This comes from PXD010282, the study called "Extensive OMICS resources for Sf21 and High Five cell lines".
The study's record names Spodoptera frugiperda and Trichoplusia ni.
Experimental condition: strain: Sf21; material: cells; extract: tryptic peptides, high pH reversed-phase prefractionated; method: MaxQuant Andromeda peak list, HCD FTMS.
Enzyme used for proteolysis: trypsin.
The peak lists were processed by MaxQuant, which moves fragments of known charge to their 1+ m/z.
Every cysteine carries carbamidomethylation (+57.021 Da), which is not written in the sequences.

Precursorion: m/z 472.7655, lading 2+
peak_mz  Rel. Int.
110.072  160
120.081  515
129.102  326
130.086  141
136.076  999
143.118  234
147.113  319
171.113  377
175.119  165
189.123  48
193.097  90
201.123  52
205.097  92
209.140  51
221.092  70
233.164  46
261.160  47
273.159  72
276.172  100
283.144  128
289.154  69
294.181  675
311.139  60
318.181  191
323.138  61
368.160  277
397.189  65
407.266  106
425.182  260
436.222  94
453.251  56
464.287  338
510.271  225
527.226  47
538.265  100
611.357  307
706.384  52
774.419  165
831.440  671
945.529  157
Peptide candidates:
1. IGYFGLFK (99%)
Precursor error: -0.3 ppm | Intensity explained: 86% | Bonds covered: 7 of 7 | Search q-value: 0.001 | Order not fixed by the main ion series: none
Ions assigned: 147.11 -> y(1), 294.18 -> y(2), 407.27 -> y(3), 464.29 -> y(4), 611.36 -> y(5), 774.42 -> y(6), 831.44 -> y(7), 171.11 -> b(2), 538.27 -> b(5), 129.10 -> y(1)-H2O, 130.09 -> y(1)-NH3, 276.17 -> y(2)-H2O, 143.12 -> a(2), 510.27 -> a(5), 193.10 -> int GY-CO, 205.10 -> int FG, 221.09 -> int GY, 233.16 -> int LF-CO, 261.16 -> int LF, 283.14 -> int YF-CO, 311.14 -> int YF, 318.18 -> int FGL, 368.16 -> int GYF, 425.18 -> int GYFG, 120.08 -> immonium F, 136.08 -> immonium Y